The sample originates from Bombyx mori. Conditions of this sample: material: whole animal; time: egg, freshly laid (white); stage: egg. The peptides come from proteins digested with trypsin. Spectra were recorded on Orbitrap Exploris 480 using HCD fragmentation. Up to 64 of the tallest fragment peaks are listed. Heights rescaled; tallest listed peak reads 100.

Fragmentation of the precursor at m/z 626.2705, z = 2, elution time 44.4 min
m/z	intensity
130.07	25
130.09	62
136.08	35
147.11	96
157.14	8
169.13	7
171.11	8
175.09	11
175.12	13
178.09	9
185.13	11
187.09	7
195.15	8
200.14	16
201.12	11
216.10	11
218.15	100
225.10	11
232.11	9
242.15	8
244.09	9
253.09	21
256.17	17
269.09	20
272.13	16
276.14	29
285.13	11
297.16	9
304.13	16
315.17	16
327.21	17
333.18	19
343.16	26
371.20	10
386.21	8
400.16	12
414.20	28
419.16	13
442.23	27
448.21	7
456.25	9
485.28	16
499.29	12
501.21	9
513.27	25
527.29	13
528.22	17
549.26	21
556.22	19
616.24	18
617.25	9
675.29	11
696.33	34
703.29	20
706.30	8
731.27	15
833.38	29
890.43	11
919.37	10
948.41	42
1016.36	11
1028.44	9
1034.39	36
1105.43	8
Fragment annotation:
- 147.11: y1
- 218.15: y2
- 333.18: y3
- 448.21: y4
- 549.26: y5
- 696.33: y6
- 833.38: y7
- 948.41: y8
- 304.13: b2
- 419.16: b3
- 556.22: b4
- 703.29: b5
- 919.37: b7
- 1034.39: b8
- 1105.43: b9
- 130.09: y1-17
- 200.14: y2-18
- 201.12: y2-17
- 315.17: y3-18
- 276.14: a2
- 528.22: a4
- 675.29: a5
- 225.10: int DH-28
- 253.09: int DH
- 285.13: int HF
- 400.16: int DHF
- 501.21: int DHFT
Proposed peptide: TW[Oxidation]DHFTDDAK (0.75)